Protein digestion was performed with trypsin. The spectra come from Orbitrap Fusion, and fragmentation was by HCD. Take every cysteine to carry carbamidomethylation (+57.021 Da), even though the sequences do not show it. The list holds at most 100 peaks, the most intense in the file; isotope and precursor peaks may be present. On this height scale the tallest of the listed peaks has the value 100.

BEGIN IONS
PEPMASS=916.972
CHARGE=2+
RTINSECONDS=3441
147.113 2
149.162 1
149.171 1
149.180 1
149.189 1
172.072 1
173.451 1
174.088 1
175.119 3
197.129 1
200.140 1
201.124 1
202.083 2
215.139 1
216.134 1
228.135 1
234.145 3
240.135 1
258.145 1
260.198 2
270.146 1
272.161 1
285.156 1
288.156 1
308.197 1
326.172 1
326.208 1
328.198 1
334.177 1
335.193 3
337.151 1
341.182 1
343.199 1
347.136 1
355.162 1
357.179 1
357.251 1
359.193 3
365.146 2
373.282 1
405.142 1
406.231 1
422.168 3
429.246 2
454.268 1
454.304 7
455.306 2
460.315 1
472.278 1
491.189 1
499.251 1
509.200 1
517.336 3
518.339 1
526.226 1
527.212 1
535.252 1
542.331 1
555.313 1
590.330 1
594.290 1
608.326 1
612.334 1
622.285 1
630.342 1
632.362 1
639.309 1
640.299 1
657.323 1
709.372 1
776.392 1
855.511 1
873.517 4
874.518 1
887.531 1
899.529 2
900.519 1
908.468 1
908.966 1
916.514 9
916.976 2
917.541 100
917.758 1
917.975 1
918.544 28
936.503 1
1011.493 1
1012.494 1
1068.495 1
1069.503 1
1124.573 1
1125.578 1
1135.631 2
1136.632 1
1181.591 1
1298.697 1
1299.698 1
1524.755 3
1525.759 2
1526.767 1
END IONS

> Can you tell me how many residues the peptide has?
Length: 17 residues.

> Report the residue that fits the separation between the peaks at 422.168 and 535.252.
With a residue mass of 113.084, leucine or isoleucine (L/I) matches the gap of 113.084.

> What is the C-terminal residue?
Residue: lysine (K).

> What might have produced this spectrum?
NSYGIYAKNITTTATSK - secure

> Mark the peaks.
422.168,b4
335.193,y3
234.145,y2
147.113,y1
916.976,precursor^2
202.083,b2
1135.631,y11
365.146,b3
1298.697,y12
1299.698,y12 iso1
1011.493,b9
174.088,a2
347.136,b3-18
1124.573,b10
405.142,b4-17
216.134,y2-18
908.468,precursor-17^2
709.372,y7
337.151,a3
535.252,b5
936.503,y9
1136.632,y11 iso1
334.177,internal-YGI
406.231,y4
908.966,precursor-17^2 iso1
608.326,y6
1012.494,b9 iso1
1125.578,b10 iso1